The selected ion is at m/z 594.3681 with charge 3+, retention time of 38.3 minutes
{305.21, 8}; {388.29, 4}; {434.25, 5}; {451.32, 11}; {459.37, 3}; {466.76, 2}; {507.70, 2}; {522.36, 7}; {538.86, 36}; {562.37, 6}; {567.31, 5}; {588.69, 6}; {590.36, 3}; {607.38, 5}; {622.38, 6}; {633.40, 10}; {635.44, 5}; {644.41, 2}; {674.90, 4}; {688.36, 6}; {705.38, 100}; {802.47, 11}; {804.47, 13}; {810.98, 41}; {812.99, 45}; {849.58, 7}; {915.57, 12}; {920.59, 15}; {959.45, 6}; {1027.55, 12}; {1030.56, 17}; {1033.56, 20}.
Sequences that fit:
1. [+304.2071]-ERDARTLLAK[+304.2071] (confidence 99%)
Modifications: a TMTpro tag on the N-terminus and a TMTpro tag on K10; Elemental formula: C65[13C]14H139N19[15N]4O22; Monoisotopic mass: 1780.0816 Da; Mass error: +0.5 ppm; From protein: Nucleolin (NCL, P19338); Species: Homo sapiens; Measured neutral mass: 1780.082 Da
Fragment ions:
451.32,y(1)
522.36,y(2)
635.44,y(3)
849.58,y(5)
538.86,y(7)++
434.25,b(1)
590.36,b(2)
705.38,b(3)
466.76,b(5)++
1033.56,b(6)
688.36,b(3)-NH3
562.37,a(2)
588.69,prec-NH3+++
305.21,tag ion

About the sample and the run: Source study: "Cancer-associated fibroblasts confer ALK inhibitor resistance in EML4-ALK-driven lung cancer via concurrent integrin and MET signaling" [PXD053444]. The sample was sourced from Homo sapiens. Urea lysis, reduction/alkylation, Lys-C digestion, TMTpro 16-plex labelling, pooling, high-pH reversed-phase fractionation into 24 concatenated fractions; nanoLC C18 120-min gradient, Q Exactive HF-X, top-20 DDA. Conditions of this sample: run type: fraction series; extract: whole proteome (no phospho-enrichment); tmt channels: vehicle (DMSO) or ALK inhibitor (AL1), monoculture or coculture with fibroblasts, 4 replicates each; fraction: 17.